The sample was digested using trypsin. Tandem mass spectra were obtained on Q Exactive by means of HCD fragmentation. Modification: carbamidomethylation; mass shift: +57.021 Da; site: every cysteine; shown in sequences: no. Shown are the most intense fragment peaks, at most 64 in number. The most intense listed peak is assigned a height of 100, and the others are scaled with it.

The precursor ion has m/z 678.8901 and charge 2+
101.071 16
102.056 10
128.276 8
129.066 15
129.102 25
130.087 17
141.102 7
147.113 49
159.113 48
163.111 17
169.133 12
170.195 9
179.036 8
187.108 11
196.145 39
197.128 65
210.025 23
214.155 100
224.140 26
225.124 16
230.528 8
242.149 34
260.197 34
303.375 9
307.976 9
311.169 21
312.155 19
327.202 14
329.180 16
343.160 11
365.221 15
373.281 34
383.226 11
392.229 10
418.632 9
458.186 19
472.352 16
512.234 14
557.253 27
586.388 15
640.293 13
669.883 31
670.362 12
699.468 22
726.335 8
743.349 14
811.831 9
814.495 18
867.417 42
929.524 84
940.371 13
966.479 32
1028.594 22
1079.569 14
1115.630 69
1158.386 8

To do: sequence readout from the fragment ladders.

From precursor m/z 678.8901 and charge 2+, the neutral mass comes to 1355.766 Da.

Take water plus a proton (19.018) as the start and read the y series from the C-terminus:
y1 147.113: +128.095 = K
y2 260.197: +113.084 = L/I
y3 373.281: +113.084 = L/I
y4 472.352: +99.071 = V
y5 586.388: +114.036 = N
y6 699.468: +113.080 = L/I
y7 814.495: +115.027 = D
y8 929.524: +115.029 = D
y9 1028.594: +99.070 = V
y10 1115.630: +87.036 = S
MH+ minus the last y ion: 241.14 = tentatively L/I + Q, order unknown

The b ladder begins at 1.007 (a proton) and is read from the N-terminus:
b2 242.149: +241.142 = tentatively L/I + Q, order unknown
b3 329.180: +87.031 = S

So far the sequence reads [241.142]SVDDLNVLLK, with masses in place of the unread parts. L = Leu or Ile.

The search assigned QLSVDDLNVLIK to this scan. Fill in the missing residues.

Gap 241.142 -> QL (241.143)
Peptide mass: 1355.766 Da (calculated).

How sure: secure, 99%
Assignments:
ion	m/z
a1	101.07
y1-H2O	129.10
y1-NH3	130.09
y1	147.11
int SV-CO	159.11
int SV	187.11
a2	214.16
b2-H2O	224.14
b2-NH3	225.12
b2	242.15
y2	260.20
b3-H2O	311.17
b3-NH3	312.16
int LNV	327.20
b3	329.18
int DLN	343.16
y3	373.28
int DDLN	458.19
y4	472.35
y5	586.39
b6-H2O	640.29
parent-H2O++	669.88
y6	699.47
y7	814.50
b8-H2O	867.42
y8	929.52
b9-H2O	966.48
y9	1028.59
b10-H2O	1079.57
y10	1115.63